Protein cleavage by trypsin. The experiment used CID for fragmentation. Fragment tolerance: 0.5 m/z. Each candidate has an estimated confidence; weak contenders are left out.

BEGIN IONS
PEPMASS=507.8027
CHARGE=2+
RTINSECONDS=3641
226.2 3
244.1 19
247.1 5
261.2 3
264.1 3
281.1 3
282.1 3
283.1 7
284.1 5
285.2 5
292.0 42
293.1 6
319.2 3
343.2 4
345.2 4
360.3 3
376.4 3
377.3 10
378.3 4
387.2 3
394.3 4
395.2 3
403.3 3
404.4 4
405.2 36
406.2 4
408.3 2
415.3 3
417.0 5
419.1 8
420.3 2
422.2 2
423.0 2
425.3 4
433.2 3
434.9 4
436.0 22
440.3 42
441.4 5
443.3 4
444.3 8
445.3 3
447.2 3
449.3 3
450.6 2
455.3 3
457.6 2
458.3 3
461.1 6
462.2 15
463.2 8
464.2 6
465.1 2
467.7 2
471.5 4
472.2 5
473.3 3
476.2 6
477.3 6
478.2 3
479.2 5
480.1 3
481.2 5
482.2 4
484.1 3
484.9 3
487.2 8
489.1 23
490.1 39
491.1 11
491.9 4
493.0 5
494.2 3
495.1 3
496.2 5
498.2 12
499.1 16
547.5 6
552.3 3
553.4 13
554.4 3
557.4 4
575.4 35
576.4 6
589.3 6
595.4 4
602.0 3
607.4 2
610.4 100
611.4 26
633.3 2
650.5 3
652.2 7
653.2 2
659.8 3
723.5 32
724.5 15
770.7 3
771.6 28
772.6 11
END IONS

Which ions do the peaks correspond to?
244.1 y2 +PK | 343.2 y3 +V | 440.3 y4 +P | 553.4 y5 +I | 610.4 y6 +G | 723.5 y7 +L | 436.0 y8++ +F | 292.0 b3 +SGF | 405.2 b4 +L | 462.2 b5 +G | 575.4 b6 +I | 771.6 b8 +PV | 387.2 b4-H2O | 444.3 b5-H2O | 264.1 a3 | 377.3 a4 | 499.1 precursor-H2O++ | 406.2 b4 iso1 | 441.4 y4 iso1 | 445.3 b5-H2O iso1 | 554.4 y5 iso1 | 576.4 b6 iso1 | 611.4 y6 iso1 | 724.5 y7 iso1 | 772.6 b8 iso1

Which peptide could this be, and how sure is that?
SGFLGIPVPK
Probability correct: 99%

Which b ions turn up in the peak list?
b3, b4, b5, b6 and b8.